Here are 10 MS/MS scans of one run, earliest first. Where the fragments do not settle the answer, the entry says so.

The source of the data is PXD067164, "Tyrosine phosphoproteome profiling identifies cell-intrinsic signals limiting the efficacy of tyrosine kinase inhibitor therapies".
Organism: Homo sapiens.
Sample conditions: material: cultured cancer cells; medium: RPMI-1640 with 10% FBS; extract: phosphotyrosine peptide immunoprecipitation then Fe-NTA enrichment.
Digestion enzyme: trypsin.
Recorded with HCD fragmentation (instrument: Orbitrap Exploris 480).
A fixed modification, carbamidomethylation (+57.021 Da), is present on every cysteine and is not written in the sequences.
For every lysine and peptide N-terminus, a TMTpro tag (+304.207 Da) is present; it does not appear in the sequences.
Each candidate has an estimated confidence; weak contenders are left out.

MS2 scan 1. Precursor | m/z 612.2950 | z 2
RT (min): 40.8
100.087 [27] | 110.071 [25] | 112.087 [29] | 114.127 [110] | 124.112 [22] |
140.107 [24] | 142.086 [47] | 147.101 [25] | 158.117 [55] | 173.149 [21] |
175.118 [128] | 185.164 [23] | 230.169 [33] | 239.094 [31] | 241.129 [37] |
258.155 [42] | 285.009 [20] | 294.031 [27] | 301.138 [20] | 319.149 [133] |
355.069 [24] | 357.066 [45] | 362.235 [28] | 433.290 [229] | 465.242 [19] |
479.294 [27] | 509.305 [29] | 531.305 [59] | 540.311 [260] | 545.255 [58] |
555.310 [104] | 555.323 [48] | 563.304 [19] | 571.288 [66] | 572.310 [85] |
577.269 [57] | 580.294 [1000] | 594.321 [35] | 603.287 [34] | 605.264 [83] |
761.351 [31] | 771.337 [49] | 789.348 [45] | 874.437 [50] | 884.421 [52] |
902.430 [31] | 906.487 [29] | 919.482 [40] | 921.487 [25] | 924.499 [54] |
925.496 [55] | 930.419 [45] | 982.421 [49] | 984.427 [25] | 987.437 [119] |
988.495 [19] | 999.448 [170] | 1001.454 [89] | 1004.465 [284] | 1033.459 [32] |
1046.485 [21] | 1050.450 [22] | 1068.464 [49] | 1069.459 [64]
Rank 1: GY[Phospho]PSLM[Oxidation]R
Confidence in the match: 0.90
Theoretical neutral mass: 1222.5742 Da
Backbone bonds with an ion: 5 of 6
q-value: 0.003
Protein: Tripartite motif-containing protein 29 (TRIM29, Q14134)
Fragment annotation:
| m/z | ion |
|---|---|
| 175.118 | y1 |
| 362.235 | b1 |
| 605.264 | b2 |
| 789.348 | b4 |
| 902.430 | b5 |
| 258.155 | y2-CH4SO |
| 555.323 | y5-CH4SO |
| 771.337 | b4-H2O |
| 884.421 | b5-H2O |
| 577.269 | a2 |
| 761.351 | a4 |
| 874.437 | a5 |
| 563.304 | precursor-H3PO4++ |
| 580.294 | precursor-CH4SO++ |
| 603.287 | precursor-H2O++ |
| 112.087 | Imm-R-NH3 |

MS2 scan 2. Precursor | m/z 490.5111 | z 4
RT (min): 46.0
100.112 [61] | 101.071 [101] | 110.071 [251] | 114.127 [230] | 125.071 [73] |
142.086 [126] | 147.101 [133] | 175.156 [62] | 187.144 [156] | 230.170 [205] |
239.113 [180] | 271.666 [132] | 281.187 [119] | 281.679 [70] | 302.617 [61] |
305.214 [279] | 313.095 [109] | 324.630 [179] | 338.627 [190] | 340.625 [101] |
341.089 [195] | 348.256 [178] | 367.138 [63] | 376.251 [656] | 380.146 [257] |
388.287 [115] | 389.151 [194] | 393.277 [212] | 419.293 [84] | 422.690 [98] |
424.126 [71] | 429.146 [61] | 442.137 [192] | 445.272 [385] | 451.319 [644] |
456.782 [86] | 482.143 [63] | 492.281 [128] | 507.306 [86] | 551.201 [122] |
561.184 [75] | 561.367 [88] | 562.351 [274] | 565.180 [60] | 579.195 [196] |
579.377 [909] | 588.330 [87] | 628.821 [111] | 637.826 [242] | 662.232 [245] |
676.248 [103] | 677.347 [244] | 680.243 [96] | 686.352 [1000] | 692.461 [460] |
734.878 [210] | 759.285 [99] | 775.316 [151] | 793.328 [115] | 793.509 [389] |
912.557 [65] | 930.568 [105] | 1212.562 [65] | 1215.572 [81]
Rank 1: ADPPY[Phospho]THTIQK
Confidence in the match: 0.95
Theoretical neutral mass: 1958.0160 Da
Backbone bonds with an ion: 9 of 10
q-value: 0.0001
Protein: Epidermal growth factor receptor kinase substrate 8 (EPS8, Q12929)
Fragment annotation:
| m/z | ion |
|---|---|
| 451.319 | y1 |
| 579.377 | y2 |
| 692.461 | y3 |
| 793.509 | y4 |
| 930.568 | y5 |
| 637.826 | y7++ |
| 686.352 | y8++ |
| 734.878 | y9++ |
| 376.251 | b1 |
| 588.330 | b3 |
| 561.367 | y2-H2O |
| 562.351 | y2-NH3 |
| 281.679 | y2-NH3++ |
| 912.557 | y5-H2O |
| 456.782 | y5-H2O++ |
| 507.306 | y6-H2O++ |
| 628.821 | y7-H2O++ |
| 677.347 | y8-H2O++ |
| 348.256 | a1 |
| 239.113 | int. TH |
| 313.095 | int. PY[Phospho]-CO |
| 341.089 | int. PY[Phospho] |
| 424.126 | int. PY[Phospho]T-H2O |
| 442.137 | int. PY[Phospho]T |
| 482.143 | int. Y[Phospho]TH |
| 579.195 | int. PY[Phospho]TH |
| 676.248 | int. PPY[Phospho]TH |
| 680.243 | int. PY[Phospho]THT |
| 793.328 | int. PY[Phospho]THTI |
| 101.071 | Imm-Q |
| 110.071 | Imm-H |
| 305.214 | whole tag |

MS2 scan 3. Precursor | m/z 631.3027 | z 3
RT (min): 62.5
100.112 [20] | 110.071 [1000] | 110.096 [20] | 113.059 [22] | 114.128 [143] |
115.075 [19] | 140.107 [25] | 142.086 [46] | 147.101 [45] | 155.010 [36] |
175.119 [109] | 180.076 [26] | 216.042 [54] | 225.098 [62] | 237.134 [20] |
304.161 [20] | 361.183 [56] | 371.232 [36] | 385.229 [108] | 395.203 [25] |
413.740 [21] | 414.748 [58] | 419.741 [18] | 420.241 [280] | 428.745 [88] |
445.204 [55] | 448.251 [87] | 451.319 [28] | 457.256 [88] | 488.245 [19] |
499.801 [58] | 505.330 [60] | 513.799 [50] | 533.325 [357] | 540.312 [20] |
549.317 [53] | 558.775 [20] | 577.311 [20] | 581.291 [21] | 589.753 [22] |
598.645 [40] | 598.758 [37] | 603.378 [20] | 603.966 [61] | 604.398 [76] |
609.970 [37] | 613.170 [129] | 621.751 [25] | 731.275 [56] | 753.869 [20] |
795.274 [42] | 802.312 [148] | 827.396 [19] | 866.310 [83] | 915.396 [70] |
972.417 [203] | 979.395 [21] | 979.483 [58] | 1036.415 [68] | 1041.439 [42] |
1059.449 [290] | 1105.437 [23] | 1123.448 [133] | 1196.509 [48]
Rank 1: DIVHSGLAY[Phospho]TM[Oxidation]ER
Confidence in the match: 0.99
Theoretical neutral mass: 1890.8872 Da
Backbone bonds with an ion: 9 of 12
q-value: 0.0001
Protein: Glutamate dehydrogenase 1, mitochondrial (GLUD1, P00367)
Fragment annotation:
| m/z | ion |
|---|---|
| 175.119 | y1 |
| 304.161 | y2 |
| 795.274 | y5 |
| 866.310 | y6 |
| 979.395 | y7 |
| 1036.415 | y8 |
| 1123.448 | y9 |
| 420.241 | b1 |
| 533.325 | b2 |
| 385.229 | b4++ |
| 428.745 | b5++ |
| 457.256 | b6++ |
| 513.799 | b7++ |
| 549.317 | b8++ |
| 488.245 | y4-CH4SO |
| 731.275 | y5-CH4SO |
| 802.312 | y6-CH4SO |
| 915.396 | y7-CH4SO |
| 972.417 | y8-CH4SO |
| 1059.449 | y9-CH4SO |
| 1105.437 | y9-H2O |
| 1196.509 | y10-CH4SO |
| 621.751 | y10-H2O++ |
| 419.741 | b5-H2O++ |
| 448.251 | b6-H2O++ |
| 540.312 | b8-H2O++ |
| 505.330 | a2 |
| 604.398 | a3 |
| 598.645 | precursor-H3PO4+++ |
| 609.970 | precursor-CH4SO+++ |
| 225.098 | int. HS |
| 237.134 | int. VH |
| 395.203 | int. HSGL |
| 110.071 | Imm-H |
| 216.042 | Imm-Y(ph) |

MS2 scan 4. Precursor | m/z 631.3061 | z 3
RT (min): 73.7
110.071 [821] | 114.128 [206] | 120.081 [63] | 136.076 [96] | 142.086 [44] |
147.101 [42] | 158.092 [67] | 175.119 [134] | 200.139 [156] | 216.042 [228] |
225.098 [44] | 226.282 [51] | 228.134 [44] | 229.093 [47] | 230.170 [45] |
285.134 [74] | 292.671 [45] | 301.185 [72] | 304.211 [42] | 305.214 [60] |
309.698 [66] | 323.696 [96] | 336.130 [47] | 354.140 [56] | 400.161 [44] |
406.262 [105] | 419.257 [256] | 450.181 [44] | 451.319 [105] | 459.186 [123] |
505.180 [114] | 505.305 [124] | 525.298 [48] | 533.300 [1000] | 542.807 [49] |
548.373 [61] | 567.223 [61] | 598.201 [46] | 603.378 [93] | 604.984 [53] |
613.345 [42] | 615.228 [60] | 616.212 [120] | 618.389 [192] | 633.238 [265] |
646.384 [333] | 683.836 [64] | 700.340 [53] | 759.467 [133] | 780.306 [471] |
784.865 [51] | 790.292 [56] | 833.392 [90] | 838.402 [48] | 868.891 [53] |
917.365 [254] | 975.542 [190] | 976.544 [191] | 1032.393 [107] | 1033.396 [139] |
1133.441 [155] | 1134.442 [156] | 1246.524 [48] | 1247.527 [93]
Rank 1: NNILTDHFQY[Phospho]SR
Confidence in the match: 0.99
Theoretical neutral mass: 1890.8950 Da
Backbone bonds with an ion: 10 of 11
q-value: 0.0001
Protein: Solute carrier family 35 member E1 (SLC35E1, Q96K37)
Fragment annotation:
| m/z | ion |
|---|---|
| 175.119 | y1 |
| 505.180 | y3 |
| 633.238 | y4 |
| 780.306 | y5 |
| 917.365 | y6 |
| 459.186 | y6++ |
| 1032.393 | y7 |
| 1133.441 | y8 |
| 567.223 | y8++ |
| 1246.524 | y9 |
| 419.257 | b1 |
| 533.300 | b2 |
| 646.384 | b3 |
| 759.467 | b4 |
| 975.542 | b6 |
| 158.092 | y1-NH3 |
| 615.228 | y4-H2O |
| 616.212 | y4-NH3 |
| 450.181 | y6-H2O++ |
| 505.305 | a2 |
| 618.389 | a3 |
| 200.139 | int. NI-CO |
| 228.134 | int. NI |
| 285.134 | int. HF |
| 336.130 | int. TDH-H2O |
| 354.140 | int. TDH |
| 400.161 | int. DHF |
| 110.071 | Imm-H |
| 120.081 | Imm-F |
| 136.076 | Imm-Y |
| 216.042 | Imm-Y(ph) |
| 305.214 | whole tag |
| 976.544 | b6 13C |
| 1134.442 | y8 13C |

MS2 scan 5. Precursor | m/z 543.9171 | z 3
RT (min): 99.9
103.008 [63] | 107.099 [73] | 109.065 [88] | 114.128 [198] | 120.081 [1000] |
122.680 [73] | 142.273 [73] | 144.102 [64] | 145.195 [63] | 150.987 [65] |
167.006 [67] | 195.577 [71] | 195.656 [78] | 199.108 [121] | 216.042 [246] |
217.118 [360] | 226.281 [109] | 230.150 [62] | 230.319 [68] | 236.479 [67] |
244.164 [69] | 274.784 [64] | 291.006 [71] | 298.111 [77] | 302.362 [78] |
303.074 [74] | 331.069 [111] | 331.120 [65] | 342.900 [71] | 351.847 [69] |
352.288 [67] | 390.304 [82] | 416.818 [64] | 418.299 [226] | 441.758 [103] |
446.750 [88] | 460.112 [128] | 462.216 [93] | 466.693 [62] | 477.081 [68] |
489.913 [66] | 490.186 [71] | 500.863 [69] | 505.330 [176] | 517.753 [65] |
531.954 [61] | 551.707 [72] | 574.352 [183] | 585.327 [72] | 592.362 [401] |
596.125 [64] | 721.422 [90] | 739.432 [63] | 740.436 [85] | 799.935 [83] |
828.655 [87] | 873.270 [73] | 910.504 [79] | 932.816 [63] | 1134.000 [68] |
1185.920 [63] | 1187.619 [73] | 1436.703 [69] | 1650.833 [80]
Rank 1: LSSFTSY[Phospho]ENPT
Confidence in the match: 0.60
Competing matches: LSSFTS[Phospho]YENPT (confidence 0.20); LSSFT[Phospho]SYENPT (confidence 0.20)
Protein: Protein-tyrosine kinase 6 (PTK6, Q13882)
Fragment annotation, assuming the first:
| m/z | ion |
|---|---|
| 217.118 | y2 |
| 418.299 | b1 |
| 505.330 | b2 |
| 592.362 | b3 |
| 739.432 | b4 |
| 199.108 | y2-H2O |
| 574.352 | b3-H2O |
| 721.422 | b4-H2O |
| 390.304 | a1 |
| 460.112 | int. SY[Phospho]E |
| 120.081 | Imm-F |
| 216.042 | Imm-Y(ph) |

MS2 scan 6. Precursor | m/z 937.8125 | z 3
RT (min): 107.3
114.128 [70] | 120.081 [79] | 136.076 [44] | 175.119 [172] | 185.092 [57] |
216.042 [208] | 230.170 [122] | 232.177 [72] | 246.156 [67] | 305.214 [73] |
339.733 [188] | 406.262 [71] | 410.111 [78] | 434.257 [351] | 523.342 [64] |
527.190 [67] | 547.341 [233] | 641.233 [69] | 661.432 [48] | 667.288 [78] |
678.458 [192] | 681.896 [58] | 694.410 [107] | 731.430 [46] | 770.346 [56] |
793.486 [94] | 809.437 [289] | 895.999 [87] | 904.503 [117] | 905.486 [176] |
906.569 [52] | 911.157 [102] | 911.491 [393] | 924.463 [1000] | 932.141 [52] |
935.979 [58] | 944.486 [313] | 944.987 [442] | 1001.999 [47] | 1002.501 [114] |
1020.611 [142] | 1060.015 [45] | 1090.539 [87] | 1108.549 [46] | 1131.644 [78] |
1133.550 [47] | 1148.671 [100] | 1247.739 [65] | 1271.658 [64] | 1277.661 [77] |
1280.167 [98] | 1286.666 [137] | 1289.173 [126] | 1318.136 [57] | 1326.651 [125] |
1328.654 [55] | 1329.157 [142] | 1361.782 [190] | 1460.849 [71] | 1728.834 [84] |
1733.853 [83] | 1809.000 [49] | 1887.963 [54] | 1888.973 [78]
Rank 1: ELFDDPSY[Phospho]VNVQNLDKAR
Confidence in the match: 0.99
Theoretical neutral mass: 2810.4137 Da
Backbone bonds with an ion: 16 of 17
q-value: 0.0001
Protein: SHC-transforming protein 1 (SHC1, P29353)
Fragment annotation:
| m/z | ion |
|---|---|
| 175.119 | y1 |
| 246.156 | y2 |
| 678.458 | y3 |
| 339.733 | y3++ |
| 793.486 | y4 |
| 906.569 | y5 |
| 1020.611 | y6 |
| 1148.671 | y7 |
| 1247.739 | y8 |
| 1361.782 | y9 |
| 1460.849 | y10 |
| 1887.963 | y13 |
| 944.486 | y13++ |
| 1001.999 | y14++ |
| 434.257 | b1 |
| 547.341 | b2 |
| 694.410 | b3 |
| 809.437 | b4 |
| 924.463 | b5 |
| 1108.549 | b7 |
| 661.432 | y3-NH3 |
| 1131.644 | y7-NH3 |
| 935.979 | y13-NH3++ |
| 1090.539 | b7-H2O |
| 406.262 | a1 |
| 932.141 | precursor-NH3+++ |
| 185.092 | int. PS |
| 527.190 | int. PSY[Phospho]V |
| 641.233 | int. PSY[Phospho]VN |
| 120.081 | Imm-F |
| 136.076 | Imm-Y |
| 216.042 | Imm-Y(ph) |
| 305.214 | whole tag |
| 944.987 | y13++ 13C |
| 1888.973 | y13 13C |

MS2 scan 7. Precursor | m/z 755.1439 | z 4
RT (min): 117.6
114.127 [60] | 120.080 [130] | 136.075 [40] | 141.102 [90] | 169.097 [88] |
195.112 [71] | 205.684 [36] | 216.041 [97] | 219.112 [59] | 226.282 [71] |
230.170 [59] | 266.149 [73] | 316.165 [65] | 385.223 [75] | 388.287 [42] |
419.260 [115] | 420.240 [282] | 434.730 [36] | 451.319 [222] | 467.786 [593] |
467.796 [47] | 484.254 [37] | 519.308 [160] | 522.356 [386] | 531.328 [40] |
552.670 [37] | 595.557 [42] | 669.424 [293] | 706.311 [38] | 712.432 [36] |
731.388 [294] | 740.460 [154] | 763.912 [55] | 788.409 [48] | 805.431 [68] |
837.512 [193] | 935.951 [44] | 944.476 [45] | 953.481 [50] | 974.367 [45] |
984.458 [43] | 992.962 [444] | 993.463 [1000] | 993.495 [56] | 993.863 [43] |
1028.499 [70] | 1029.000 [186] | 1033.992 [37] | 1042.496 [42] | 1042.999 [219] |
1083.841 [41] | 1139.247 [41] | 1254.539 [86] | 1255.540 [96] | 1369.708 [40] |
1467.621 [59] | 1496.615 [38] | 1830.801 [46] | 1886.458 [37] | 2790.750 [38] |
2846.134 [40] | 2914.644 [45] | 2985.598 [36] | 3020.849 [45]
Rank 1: DVPDGPLLREETY[Phospho]DVPPAFAK
Confidence in the match: 0.95
Competing matches: DVPDGPLLREET[Phospho]YDVPPAFAK (confidence 0.05)
Theoretical neutral mass: 3016.5444 Da
Backbone bonds with an ion: 11 of 20
Protein: Breast cancer anti-estrogen resistance protein 1 (BCAR1, P56945)
Fragment annotation, assuming the first:
| m/z | ion |
|---|---|
| 451.319 | y1 |
| 522.356 | y2 |
| 669.424 | y3 |
| 740.460 | y4 |
| 837.512 | y5 |
| 419.260 | y5++ |
| 467.786 | y6++ |
| 420.240 | b1 |
| 519.308 | b2 |
| 731.388 | b4 |
| 788.409 | b5 |
| 992.962 | b14++ |
| 1042.496 | b15++ |
| 1033.992 | b15-NH3++ |
| 141.102 | int. PA-CO |
| 169.097 | int. PA |
| 195.112 | int. PP |
| 219.112 | int. AF |
| 266.149 | int. PPA |
| 316.165 | int. PAF |
| 484.254 | int. PPAFA |
| 120.080 | Imm-F |
| 136.075 | Imm-Y |
| 216.041 | Imm-Y(ph) |
| 993.463 | b14++ 13C |

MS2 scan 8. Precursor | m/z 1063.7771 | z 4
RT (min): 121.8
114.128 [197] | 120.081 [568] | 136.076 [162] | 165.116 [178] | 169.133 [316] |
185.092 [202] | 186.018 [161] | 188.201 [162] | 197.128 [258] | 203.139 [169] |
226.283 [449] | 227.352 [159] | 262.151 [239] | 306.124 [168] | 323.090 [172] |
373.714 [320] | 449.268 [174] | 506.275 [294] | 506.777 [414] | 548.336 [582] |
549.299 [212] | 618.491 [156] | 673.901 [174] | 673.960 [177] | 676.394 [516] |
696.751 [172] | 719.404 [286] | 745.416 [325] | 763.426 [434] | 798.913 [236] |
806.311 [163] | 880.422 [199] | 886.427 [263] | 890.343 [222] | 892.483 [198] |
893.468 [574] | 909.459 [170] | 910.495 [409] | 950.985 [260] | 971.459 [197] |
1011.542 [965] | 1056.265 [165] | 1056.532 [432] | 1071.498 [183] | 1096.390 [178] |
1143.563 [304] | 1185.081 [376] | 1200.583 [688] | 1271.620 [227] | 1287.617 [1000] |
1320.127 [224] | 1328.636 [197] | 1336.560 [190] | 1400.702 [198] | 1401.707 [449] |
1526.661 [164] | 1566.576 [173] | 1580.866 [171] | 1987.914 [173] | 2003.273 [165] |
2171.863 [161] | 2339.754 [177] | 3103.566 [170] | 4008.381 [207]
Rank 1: GSVQSFTPSPVEY[Phospho]HSPGLISNSPVLSGSYSSGISSLSR
Confidence in the match: 0.65
Competing matches: GSVQSFTPS[Phospho]PVEYHSPGLISNSPVLSGSYSSGISSLSR (confidence 0.20); something unlisted (confidence 0.15)
Protein: Dedicator of cytokinesis protein 4 (DOCK4, Q8N1I0)
Fragment annotation, assuming the first:
| m/z | ion |
|---|---|
| 262.151 | y2 |
| 549.299 | y5 |
| 719.404 | y7 |
| 893.468 | y9 |
| 1056.532 | y10 |
| 1143.563 | y11 |
| 1200.583 | y12 |
| 1287.617 | y13 |
| 1400.702 | y14 |
| 798.913 | y16++ |
| 449.268 | b2 |
| 548.336 | b3 |
| 676.394 | b4 |
| 763.426 | b5 |
| 910.495 | b6 |
| 1011.542 | b7 |
| 1987.914 | b15 |
| 1071.498 | b17++ |
| 1328.636 | b22++ |
| 745.416 | b5-H2O |
| 892.483 | b6-H2O |
| 1320.127 | b22-NH3++ |
| 169.133 | int. PV-CO |
| 185.092 | int. PS |
| 197.128 | int. PV |
| 120.081 | Imm-F |
| 136.076 | Imm-Y |

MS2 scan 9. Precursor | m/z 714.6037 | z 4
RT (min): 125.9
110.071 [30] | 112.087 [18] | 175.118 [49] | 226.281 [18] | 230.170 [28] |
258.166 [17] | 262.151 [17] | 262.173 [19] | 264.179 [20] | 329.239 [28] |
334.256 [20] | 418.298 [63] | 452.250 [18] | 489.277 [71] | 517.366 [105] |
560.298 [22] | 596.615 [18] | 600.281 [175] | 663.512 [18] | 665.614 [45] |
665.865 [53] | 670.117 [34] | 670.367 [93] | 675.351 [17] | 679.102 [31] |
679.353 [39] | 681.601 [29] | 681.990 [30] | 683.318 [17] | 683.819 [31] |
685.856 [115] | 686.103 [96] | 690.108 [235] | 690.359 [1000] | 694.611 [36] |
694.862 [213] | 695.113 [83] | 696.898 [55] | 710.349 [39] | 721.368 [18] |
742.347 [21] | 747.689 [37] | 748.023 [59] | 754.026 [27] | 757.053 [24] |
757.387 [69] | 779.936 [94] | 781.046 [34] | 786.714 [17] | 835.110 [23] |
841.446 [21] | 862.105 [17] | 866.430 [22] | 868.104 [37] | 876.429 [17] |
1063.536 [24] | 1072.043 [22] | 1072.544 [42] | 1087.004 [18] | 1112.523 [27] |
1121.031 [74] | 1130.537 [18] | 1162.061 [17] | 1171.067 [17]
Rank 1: LVPTGPTHREPS[Phospho]PVRY[Phospho]DNLSR
Confidence in the match: 0.90
Theoretical neutral mass: 2854.3853 Da
Backbone bonds with an ion: 7 of 20
Protein: Palmitoyltransferase ZDHHC5 (ZDHHC5, Q9C0B5)
Fragment annotation:
| m/z | ion |
|---|---|
| 175.118 | y1 |
| 262.151 | y2 |
| 489.277 | y4 |
| 600.281 | y9++ |
| 418.298 | b1 |
| 517.366 | b2 |
| 696.898 | b10++ |
| 683.318 | y11-H3PO4++ |
| 1121.031 | y19-H3PO4++ |
| 779.936 | b12-H3PO4++ |
| 690.108 | precursor-H3PO4++++ |
| 710.349 | precursor-NH3++++ |
| 110.071 | Imm-H |
| 112.087 | Imm-R-NH3 |

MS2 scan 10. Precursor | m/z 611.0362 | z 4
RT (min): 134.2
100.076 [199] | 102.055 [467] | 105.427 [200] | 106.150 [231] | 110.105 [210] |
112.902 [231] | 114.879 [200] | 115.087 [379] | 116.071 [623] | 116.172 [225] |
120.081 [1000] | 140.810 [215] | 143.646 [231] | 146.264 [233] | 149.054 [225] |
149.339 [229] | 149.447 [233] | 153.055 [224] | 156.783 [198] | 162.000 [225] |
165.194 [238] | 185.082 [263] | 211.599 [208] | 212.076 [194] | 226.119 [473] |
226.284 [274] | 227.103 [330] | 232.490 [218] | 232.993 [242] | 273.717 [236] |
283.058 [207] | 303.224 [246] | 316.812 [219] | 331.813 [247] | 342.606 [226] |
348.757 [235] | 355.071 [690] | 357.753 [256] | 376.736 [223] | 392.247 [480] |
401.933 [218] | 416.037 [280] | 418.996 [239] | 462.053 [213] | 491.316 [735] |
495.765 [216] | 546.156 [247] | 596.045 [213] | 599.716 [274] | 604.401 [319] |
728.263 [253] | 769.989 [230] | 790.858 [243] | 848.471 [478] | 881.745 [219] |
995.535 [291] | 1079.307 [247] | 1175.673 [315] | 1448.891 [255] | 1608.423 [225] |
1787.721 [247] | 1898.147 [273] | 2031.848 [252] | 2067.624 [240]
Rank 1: SVLEDFFTATEGQY[Phospho]QPQP
Confidence in the match: 0.60
Competing matches: SVLEDFFT[Phospho]ATEGQYQPQP (confidence 0.15); SVLEDFFTAT[Phospho]EGQYQPQP (confidence 0.10)
Protein: Tyrosine-protein kinase Lck (LCK, P06239)
Fragment annotation, assuming the first:
| m/z | ion |
|---|---|
| 116.071 | y1 |
| 392.247 | b1 |
| 491.316 | b2 |
| 604.401 | b3 |
| 848.471 | b5 |
| 995.535 | b6 |
| 226.119 | y2-H2O |
| 227.103 | y2-NH3 |
| 102.055 | Imm-E |
| 120.081 | Imm-F |